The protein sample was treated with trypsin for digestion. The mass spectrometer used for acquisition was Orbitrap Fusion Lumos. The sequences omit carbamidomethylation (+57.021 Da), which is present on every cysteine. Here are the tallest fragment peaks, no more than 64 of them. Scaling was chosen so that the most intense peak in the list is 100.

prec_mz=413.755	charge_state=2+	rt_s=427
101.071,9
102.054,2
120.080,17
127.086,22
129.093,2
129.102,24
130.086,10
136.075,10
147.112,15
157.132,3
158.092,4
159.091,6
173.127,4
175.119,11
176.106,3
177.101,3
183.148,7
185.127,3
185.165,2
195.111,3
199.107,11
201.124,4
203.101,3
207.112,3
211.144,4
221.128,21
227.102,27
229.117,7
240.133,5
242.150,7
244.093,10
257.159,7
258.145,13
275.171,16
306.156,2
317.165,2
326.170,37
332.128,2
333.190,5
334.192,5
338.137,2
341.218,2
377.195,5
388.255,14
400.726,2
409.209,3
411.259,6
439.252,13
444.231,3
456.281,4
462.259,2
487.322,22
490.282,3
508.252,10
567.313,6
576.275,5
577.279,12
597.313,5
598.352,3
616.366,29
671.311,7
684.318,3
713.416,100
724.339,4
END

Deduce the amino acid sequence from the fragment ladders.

The precursor at m/z 413.755, charge 2+, has a neutral mass of 825.495 Da.

y ladder (C-terminus first), start = water + proton (19.018):
y1 147.112: +128.094 = K
y2 275.171: +128.059 = Q
y3 388.255: +113.084 = L/I
y4 487.322: +99.067 = V
y5 616.366: +129.044 = E
y6 713.416: +97.050 = P
Step from the final y ion to the whole peptide (MH+): 113.09 = L/I

b series from the N-terminal end, starting value H+ (1.007):
b2 211.144: +210.137 = a mass that would fit L/I + P
b4 439.252: +228.108 = a mass that would fit D + L/I, or E + V, or M + P
Step from the last b ion to MH+ less water: 369.24 = a gap of unknown composition

With a calculated mass of 825.496 Da, LPEVIQK is the matched peptide. Telling L from I takes more than these masses.

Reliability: 85%
Other contenders: LPEVLQK [10%]
Peaks accounted for (top candidate):
101.071	Q immonium
102.054	E immonium
129.102	y1-H2O
130.086	y1-NH3
147.112	y1
183.148	a2
199.107	PE-CO internal
201.124	EV-CO internal
211.144	b2
227.102	PE internal
229.117	EV internal
242.150	IQ internal
257.159	y2-H2O
258.145	y2-NH3
275.171	y2
326.170	PEV internal
341.218	VIQ internal
388.255	y3
411.259	a4
439.252	b4
487.322	y4
567.313	PEVIQ internal
598.352	y5-H2O
616.366	y5
713.416	y6